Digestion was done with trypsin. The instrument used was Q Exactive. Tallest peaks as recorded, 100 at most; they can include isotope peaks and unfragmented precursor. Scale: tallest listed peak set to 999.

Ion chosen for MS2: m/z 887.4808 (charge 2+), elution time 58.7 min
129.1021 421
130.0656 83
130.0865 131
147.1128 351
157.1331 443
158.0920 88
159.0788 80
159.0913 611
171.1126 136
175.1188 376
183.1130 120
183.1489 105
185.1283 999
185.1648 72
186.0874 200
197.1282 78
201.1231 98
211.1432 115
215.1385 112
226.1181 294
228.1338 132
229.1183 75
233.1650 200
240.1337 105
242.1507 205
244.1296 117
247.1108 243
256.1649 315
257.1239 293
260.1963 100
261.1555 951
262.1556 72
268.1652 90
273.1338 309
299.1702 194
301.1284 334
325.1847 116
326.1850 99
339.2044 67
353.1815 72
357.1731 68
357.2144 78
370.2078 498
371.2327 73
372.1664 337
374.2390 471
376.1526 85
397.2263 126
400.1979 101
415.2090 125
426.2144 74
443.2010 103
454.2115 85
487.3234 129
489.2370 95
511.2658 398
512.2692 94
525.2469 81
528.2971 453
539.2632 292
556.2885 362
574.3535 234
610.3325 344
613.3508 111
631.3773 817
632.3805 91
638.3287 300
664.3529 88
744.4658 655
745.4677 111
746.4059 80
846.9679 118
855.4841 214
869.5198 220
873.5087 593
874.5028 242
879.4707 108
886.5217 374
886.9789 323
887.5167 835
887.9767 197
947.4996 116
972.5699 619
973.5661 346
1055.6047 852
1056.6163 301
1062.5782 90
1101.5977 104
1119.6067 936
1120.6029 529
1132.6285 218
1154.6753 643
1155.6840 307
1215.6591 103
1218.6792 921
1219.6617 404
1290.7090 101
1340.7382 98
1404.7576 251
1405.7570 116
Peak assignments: 147.1128 y1 +K | 261.1555 y2 +N | 374.2390 y3 +L | 487.3234 y4 +L | 574.3535 y5 +S | 631.3773 y6 +G | 744.4658 y7 +L | 873.5087 y8 +E | 972.5699 y9 +V | 1119.6067 y10 +M[Oxidation] | 1218.6792 y11 +V | 1404.7576 y12 +W | 185.1283 b2 +LA | 256.1649 b3 +A | 370.2078 b4 +N | 556.2885 b5 +W | 129.1021 y1-H2O | 130.0865 y1-NH3 | 244.1296 y2-NH3 | 357.2144 y3-NH3 | 1055.6047 y10-CH4SO | 1101.5977 y10-H2O | 1154.6753 y11-CH4SO | 353.1815 b4-NH3 | 539.2632 b5-NH3 | 638.3287 b6-NH3 | 157.1331 a2 | 855.4841 p-CH4SO 2+ | 158.0920 internal-AN-CO | 171.1126 internal-LG | 183.1130 internal-SL-H2O | 186.0874 internal-AN | 201.1231 internal-SL | 228.1338 internal-LN | 229.1183 internal-VE | 247.1108 internal-VM[Oxidation] | 257.1239 internal-AAN | 273.1338 internal-NW-CO | 301.1284 internal-NW | 372.1664 internal-ANW | 376.1526 internal-M[Oxidation]VE | 400.1979 internal-NWV | 443.2010 internal-AANW | 489.2370 internal-M[Oxidation]VEL | 159.0913 immonium W | 632.3805 y6 M+1 | 745.4677 y7 M+1 | 973.5661 y9 M+1 | 1056.6163 y10-CH4SO M+1 | 1120.6029 y10 M+1 | 1155.6840 y11-CH4SO M+1 | 1405.7570 y12 M+1
Putative peptide: LAANWVM[Oxidation]VELGSLLNK
Match confidence: 99%
Chemical formula: C80H132N20O23S | Precursor mass error: -1.4 ppm | Explained intensity: 68% | Bonds covered: 14 of 15 | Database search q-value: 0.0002 | Observed mass: 1772.947 Da | Order not fixed by the main ion series: L1-A2